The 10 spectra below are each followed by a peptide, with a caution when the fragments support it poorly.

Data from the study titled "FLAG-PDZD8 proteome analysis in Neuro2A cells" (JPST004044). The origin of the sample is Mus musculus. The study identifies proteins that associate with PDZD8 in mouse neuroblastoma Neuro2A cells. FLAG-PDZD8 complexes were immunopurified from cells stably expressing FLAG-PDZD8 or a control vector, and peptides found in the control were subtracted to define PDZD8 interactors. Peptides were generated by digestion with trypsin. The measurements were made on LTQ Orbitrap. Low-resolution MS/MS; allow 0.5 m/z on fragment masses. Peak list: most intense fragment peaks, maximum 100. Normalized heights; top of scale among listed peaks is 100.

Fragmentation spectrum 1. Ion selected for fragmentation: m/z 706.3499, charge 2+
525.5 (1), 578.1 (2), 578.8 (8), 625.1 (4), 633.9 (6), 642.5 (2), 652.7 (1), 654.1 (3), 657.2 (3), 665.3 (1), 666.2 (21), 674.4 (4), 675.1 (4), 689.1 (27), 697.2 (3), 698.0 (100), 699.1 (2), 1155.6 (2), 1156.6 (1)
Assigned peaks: nothing assigned
Best hit: QKHM[+15.9949]C[+57.0215]SVLQHK [highly likely, 90%]
Mods: oxidation on M4 and carbamidomethylation on C5; Precursor error: -0.6 ppm; Backbone bonds with an ion: 0 of 10; Species: Mus musculus; Measured neutral mass: 1410.685 Da

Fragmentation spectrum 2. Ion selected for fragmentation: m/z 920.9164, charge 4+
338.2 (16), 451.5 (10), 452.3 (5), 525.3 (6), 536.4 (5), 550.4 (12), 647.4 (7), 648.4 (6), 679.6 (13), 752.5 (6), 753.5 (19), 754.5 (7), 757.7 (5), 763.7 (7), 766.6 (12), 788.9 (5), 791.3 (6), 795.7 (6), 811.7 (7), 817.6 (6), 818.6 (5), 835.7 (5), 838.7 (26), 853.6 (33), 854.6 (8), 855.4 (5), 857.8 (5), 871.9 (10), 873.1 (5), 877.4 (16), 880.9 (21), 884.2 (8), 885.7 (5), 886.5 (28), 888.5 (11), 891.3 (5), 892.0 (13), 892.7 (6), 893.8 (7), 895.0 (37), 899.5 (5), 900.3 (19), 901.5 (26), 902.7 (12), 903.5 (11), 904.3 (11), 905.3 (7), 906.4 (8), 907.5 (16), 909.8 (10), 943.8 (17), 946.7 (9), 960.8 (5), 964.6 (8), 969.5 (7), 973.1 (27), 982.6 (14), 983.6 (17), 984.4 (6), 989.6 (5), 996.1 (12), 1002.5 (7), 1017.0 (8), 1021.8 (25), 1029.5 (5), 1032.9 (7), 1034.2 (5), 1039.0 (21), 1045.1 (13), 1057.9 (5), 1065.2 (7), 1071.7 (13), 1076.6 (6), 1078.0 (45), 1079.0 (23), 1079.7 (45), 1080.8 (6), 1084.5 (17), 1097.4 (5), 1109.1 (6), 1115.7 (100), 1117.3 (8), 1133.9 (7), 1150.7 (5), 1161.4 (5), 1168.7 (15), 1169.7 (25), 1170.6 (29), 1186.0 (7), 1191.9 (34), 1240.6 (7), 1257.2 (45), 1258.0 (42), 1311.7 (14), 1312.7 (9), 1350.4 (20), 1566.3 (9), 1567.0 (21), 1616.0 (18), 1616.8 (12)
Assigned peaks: b24^2+ = 1257.2, b23^2+ = 1191.9, y7 = 853.6, b24^3+ = 838.7, b32^3+ = 1169.7, b20^2+ = 1021.8, b25^2+ = 1350.4, b7 = 753.5, b30^2+ = 1616.0, y2 = 338.2, y9 = 1168.7, y8 = 982.6, b13 = 1311.7, y5 = 679.6, y4 = 550.4, y6 = 766.6, y3 = 451.5, b13 isotope = 1312.7, b29^2+ = 1566.3, y7 isotope = 854.6, b12 = 1240.6, b7 isotope = 754.5, b5 = 525.3
Best hit: [-17.0265]-QEGVKDLPSESSAPTKDSSDDPQMWESSEVLYR [almost certain, 99%]
Mods: cyclisation to pyroglutamate on the N-terminus; Precursor error: -2.9 ppm; Backbone bonds with an ion: 15 of 32; Species: Mus musculus; Measured neutral mass: 3679.636 Da

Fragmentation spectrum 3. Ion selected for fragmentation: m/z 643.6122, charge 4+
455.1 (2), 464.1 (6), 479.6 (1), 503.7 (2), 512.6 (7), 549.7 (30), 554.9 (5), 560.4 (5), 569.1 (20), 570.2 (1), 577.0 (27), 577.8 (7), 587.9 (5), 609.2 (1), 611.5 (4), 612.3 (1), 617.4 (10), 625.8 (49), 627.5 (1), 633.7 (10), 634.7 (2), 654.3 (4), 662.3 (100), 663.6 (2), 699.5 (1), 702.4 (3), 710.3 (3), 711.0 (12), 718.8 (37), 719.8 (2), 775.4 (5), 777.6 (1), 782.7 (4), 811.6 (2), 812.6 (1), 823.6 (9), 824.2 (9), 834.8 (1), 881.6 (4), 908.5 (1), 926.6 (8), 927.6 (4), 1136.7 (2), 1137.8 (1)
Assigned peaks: y12^2+ = 662.3, b11^2+ = 625.8, y13^2+ = 718.8, y15^3+ = 549.7, y10^2+ = 577.0, b10^2+ = 569.1, y11^2+ = 633.7, y15^2+ = 823.6, b8 = 926.6, b9^2+ = 512.6, y16^3+ = 587.9, b8 isotope = 927.6, b10 = 1136.7, b10 isotope = 1137.8
Best hit: NLRLEGQDPLLGLPPRVEIEANK [highly likely, 90%]
Mods: none; Precursor error: +0.6 ppm; Backbone bonds with an ion: 7 of 22; Species: Mus musculus; Measured neutral mass: 2570.420 Da

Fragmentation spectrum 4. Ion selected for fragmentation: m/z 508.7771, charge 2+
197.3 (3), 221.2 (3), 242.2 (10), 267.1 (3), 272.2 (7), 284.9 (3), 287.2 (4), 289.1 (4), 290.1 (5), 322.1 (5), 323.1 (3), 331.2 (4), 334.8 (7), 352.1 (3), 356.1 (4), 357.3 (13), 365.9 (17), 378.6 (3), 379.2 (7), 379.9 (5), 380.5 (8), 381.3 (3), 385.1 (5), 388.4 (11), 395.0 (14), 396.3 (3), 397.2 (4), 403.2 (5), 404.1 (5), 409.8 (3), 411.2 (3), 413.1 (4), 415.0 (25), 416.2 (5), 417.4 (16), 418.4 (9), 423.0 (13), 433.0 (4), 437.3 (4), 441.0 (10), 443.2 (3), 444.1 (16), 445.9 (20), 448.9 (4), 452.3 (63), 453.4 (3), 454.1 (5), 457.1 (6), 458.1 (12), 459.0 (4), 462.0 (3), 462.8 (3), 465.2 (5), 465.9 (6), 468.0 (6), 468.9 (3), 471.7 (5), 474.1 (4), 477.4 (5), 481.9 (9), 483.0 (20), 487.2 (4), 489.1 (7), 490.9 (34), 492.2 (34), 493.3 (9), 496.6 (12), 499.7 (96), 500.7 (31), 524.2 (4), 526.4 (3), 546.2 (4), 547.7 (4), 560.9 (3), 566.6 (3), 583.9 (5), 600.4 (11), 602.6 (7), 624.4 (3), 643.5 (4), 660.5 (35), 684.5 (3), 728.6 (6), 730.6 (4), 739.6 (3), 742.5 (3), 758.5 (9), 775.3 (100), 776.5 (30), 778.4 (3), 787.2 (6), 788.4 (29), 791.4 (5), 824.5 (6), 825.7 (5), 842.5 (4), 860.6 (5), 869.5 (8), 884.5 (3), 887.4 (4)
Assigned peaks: y6 = 775.3, parent-H2O^2+ = 499.7, y7^2+ = 452.3, y5 = 660.5, y6 isotope = 776.5, y3 = 417.4, b3 = 357.3, y6^2+ = 388.4, b5 = 600.4, b2 = 242.2, b6 = 728.6, b7-H2O = 824.5, b7 = 842.5, y2 = 289.1
Best hit: LKDNEKNR [almost certain, 99%]
Mods: none; Precursor error: -1.4 ppm; Backbone bonds with an ion: 6 of 7; Species: Mus musculus; Measured neutral mass: 1015.540 Da

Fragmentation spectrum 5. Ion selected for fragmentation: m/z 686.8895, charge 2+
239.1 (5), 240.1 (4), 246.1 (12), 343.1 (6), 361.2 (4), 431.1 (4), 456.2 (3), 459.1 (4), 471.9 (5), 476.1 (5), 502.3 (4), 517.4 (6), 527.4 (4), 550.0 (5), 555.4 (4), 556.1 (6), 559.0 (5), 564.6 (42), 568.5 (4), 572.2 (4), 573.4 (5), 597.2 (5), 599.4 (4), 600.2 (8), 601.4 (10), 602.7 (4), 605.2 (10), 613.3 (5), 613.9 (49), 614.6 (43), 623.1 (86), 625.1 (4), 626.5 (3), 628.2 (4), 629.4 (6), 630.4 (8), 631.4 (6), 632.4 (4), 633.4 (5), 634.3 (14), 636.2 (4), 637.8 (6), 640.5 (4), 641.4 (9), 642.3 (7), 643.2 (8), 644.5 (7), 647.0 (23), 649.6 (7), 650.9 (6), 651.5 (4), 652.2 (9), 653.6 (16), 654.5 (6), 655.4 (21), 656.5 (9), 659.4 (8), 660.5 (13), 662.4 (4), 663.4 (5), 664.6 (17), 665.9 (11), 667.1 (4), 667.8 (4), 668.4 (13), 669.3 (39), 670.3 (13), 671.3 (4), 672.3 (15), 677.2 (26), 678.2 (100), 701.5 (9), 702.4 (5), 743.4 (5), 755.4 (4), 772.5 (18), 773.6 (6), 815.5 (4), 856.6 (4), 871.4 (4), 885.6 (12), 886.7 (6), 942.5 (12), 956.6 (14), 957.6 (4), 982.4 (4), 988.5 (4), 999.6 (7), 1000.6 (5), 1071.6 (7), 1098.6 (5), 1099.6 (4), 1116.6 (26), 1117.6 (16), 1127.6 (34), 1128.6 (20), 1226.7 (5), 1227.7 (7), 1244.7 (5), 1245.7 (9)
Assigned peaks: parent-H2O^2+ = 678.2, y11^2+ = 623.1, b11^2+ or y11-H2O^2+ = 613.9, b10^2+ = 564.6, b10 = 1127.6, y10 = 1116.6, b10 isotope = 1128.6, y7 = 772.5, y10 isotope = 1117.6, b6 = 672.3, y9 = 956.6, y8 = 885.6, y2 = 246.1, b5 = 601.4, y6 = 701.5, y5 = 630.4, y11-NH3 = 1227.7, y4 = 517.4, y8 isotope = 886.7, y7 isotope = 773.6, a5 = 573.4, y11 = 1244.7, b7 = 743.4, y10-H2O = 1098.6, b2-H2O = 239.1, y9 isotope = 957.6, y7-NH3 = 755.4, b8 = 856.6, y3 = 361.2
Best hit: KQC[+57.0215]ALAALRDVK [almost certain, 99%]
Mods: carbamidomethylation on C3; Precursor error: -0.9 ppm; Backbone bonds with an ion: 10 of 11; Species: Mus musculus; Measured neutral mass: 1371.764 Da

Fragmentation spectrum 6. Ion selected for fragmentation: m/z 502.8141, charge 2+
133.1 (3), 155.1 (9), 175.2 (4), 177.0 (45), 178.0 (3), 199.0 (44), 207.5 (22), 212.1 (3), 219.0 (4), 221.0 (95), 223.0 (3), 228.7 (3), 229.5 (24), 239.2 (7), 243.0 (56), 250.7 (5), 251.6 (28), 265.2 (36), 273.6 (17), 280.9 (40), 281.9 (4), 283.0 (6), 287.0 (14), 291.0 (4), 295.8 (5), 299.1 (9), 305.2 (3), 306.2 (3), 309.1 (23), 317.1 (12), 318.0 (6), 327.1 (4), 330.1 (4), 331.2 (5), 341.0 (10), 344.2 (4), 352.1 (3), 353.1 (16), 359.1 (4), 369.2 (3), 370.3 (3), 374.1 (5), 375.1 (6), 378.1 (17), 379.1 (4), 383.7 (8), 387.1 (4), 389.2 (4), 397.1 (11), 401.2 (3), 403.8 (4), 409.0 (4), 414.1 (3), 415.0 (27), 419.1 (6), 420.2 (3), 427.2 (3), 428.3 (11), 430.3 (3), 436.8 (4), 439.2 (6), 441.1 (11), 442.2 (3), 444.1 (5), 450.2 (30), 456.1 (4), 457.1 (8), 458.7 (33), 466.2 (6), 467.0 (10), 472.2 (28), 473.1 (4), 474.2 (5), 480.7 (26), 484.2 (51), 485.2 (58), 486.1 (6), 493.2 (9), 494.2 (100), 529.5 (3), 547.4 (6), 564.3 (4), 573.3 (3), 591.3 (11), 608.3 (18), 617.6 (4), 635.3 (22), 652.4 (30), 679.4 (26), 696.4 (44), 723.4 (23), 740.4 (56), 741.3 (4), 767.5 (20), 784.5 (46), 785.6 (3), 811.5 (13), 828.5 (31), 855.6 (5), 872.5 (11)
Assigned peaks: nothing assigned
Best hit: unidentified
Measured neutral mass: 1003.614 Da

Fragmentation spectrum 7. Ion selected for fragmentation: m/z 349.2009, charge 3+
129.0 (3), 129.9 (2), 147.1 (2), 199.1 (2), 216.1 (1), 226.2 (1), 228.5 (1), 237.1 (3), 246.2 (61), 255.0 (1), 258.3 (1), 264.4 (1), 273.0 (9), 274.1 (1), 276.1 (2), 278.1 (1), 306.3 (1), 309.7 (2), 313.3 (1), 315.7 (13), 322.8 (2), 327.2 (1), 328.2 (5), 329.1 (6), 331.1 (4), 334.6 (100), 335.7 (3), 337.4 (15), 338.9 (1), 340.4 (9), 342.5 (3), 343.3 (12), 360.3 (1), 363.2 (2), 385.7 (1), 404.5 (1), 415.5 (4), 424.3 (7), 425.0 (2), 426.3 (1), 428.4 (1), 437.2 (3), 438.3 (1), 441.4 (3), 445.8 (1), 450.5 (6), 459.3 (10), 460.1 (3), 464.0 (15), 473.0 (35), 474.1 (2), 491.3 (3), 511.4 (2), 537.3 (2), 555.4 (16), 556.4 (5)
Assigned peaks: y4^2+ = 246.2, y8^2+ = 473.0, b5 = 555.4, y8-H2O^2+ = 464.0, y8^3+ = 315.7, parent-H2O^3+ = 343.3, y7^2+ = 424.3, b8^2+ = 450.5, b5 isotope = 556.4, y4 = 491.3, y1 = 147.1, b5-H2O = 537.3
Best hit: TPKVESKEK [almost certain, 98%]
Mods: none; Precursor error: -0.6 ppm; Backbone bonds with an ion: 4 of 8; Species: Mus musculus; Measured neutral mass: 1044.581 Da

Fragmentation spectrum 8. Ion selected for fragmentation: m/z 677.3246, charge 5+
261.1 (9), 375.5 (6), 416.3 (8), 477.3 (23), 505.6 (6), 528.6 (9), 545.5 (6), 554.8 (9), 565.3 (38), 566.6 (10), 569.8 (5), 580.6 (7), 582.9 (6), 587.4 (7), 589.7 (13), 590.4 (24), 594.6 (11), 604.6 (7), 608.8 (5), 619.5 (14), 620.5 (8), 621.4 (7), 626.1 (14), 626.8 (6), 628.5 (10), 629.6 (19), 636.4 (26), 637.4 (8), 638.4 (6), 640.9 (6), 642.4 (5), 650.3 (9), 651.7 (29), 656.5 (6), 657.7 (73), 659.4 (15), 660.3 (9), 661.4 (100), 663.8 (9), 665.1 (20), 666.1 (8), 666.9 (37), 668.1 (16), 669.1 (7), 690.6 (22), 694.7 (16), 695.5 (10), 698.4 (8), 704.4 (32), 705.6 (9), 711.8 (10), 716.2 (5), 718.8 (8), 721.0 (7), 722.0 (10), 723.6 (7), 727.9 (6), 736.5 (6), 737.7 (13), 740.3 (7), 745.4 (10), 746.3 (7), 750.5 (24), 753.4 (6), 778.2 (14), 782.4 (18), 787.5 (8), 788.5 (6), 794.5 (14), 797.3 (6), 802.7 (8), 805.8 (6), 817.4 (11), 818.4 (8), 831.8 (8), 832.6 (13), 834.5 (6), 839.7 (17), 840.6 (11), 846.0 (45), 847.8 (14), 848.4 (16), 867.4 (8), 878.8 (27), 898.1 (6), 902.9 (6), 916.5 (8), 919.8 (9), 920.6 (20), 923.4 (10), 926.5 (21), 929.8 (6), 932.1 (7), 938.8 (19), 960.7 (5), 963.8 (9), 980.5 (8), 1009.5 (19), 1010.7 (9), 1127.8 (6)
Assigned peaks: nothing assigned
Best hit: unidentified
Measured neutral mass: 3381.587 Da

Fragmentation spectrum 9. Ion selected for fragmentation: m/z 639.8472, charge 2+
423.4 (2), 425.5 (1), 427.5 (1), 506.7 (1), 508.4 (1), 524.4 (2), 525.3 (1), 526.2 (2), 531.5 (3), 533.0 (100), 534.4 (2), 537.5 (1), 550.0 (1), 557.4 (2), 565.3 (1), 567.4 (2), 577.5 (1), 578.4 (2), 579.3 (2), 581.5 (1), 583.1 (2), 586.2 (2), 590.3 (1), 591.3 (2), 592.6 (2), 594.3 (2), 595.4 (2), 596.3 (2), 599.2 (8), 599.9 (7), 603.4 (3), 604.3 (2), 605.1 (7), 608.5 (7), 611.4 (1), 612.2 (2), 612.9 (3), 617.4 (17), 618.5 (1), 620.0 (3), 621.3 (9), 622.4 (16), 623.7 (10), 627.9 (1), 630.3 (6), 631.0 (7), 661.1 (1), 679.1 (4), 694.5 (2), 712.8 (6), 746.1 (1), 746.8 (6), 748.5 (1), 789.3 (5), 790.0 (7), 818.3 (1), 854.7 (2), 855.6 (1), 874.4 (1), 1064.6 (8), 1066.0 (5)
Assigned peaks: nothing assigned
Best hit: unknown
Measured neutral mass: 1277.680 Da

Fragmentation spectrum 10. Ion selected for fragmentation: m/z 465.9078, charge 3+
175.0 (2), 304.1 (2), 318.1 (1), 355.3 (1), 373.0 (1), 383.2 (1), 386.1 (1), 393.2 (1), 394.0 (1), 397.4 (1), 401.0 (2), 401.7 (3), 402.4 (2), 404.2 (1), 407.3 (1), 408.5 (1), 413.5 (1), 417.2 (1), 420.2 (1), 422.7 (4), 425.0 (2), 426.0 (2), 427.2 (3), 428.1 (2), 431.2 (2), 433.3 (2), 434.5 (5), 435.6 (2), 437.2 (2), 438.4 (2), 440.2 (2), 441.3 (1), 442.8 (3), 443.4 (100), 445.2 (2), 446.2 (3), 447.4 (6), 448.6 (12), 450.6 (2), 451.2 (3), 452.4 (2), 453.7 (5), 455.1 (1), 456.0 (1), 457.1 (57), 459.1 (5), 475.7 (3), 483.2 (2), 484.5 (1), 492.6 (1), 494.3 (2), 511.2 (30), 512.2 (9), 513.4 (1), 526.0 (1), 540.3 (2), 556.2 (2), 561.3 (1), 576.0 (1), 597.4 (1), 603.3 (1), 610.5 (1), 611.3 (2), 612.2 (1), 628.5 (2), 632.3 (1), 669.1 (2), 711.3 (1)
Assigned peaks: y8^2+ = 443.4, b4 = 511.2, b4 isotope = 512.2, y4 = 446.2, b8^2+ = 475.7, y10^2+ = 556.2, b9^2+ = 540.3
Best hit: RQPEPRADEAAR [almost certain, 99%]
Mods: none; Precursor error: +0.1 ppm; Backbone bonds with an ion: 4 of 11; Species: Mus musculus; Measured neutral mass: 1394.702 Da